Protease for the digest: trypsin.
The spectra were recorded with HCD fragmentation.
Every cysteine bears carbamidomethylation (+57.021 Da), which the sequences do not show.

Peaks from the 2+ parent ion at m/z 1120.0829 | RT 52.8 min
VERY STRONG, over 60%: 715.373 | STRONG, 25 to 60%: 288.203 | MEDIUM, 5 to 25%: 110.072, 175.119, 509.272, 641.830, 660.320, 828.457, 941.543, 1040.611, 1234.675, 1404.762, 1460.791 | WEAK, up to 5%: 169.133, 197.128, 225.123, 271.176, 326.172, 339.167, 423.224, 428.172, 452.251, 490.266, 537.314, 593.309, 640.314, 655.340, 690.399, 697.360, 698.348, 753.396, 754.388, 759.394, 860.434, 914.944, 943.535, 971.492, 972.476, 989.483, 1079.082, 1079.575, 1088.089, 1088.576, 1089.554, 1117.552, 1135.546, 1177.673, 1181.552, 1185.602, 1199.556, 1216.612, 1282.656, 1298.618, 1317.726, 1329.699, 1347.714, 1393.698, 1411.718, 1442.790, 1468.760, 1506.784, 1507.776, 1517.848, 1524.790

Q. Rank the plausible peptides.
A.
  ELGGLGMLSM[Oxidation]GHVLIPQSDLR (0.99)

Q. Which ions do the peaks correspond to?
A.
* 175.119 = y1
* 288.203 = y2
* 490.266 = y4
* 715.373 = y6
* 828.457 = y7
* 941.543 = y8
* 1040.611 = y9
* 1177.673 = y10
* 1468.760 = y13
* 1199.556 = b12
* 1298.618 = b13
* 1411.718 = b14
* 1524.790 = b15
* 271.176 = y2-NH3
* 697.360 = y6-H2O
* 698.348 = y6-NH3
* 1317.726 = y12-CH4SO
* 1404.762 = y13-CH4SO
* 1517.848 = y14-CH4SO
* 225.123 = b2-H2O
* 339.167 = b4-H2O
* 452.251 = b5-H2O
* 509.272 = b6-H2O
* 640.314 = b7-H2O
* 753.396 = b8-H2O
* 1181.552 = b12-H2O
* 1347.714 = b14-CH4SO
* 1393.698 = b14-H2O
* 1460.791 = b15-CH4SO
* 1506.784 = b15-H2O
* 1088.089 = prec-CH4SO²⁺
* 110.072 = H immonium
* 1507.776 = b15-H2O iso1

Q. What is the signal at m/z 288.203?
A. m/z 288.203 = y2; the last 2 residues (LR), charge 1+.